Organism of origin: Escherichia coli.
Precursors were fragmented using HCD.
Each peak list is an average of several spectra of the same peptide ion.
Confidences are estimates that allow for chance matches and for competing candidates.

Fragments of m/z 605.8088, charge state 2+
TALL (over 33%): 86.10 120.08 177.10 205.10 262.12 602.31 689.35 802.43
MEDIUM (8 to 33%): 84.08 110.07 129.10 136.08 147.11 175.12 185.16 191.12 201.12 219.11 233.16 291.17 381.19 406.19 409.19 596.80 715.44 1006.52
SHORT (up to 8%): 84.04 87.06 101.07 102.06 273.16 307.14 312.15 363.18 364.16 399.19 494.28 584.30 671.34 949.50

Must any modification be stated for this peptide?
None.

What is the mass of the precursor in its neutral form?
Neutral mass = 2 × (m/z − 1.00728) = 1209.603 Da.

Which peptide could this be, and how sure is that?
1) GFGFISPVDGSK (99%)

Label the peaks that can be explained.
147.11  y1
291.17  y3
406.19  y4
602.31  y6
689.35  y7
802.43  y8
949.50  y9
1006.52  y10
205.10  b2
262.12  b3
409.19  b4
129.10  y1-H2O
273.16  y3-H2O
584.30  y6-H2O
671.34  y7-H2O
177.10  a2
381.19  a4
596.80  precursor-H2O^2
201.12  internal IS
312.15  internal PVD
399.19  internal SPVD
84.08  imm. K-NH3
86.10  imm. L/I
120.08  imm. F

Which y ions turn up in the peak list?
y1, y3, y4, y6, y7, y8, y9 and y10.

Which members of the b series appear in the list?
b2, b3 and b4.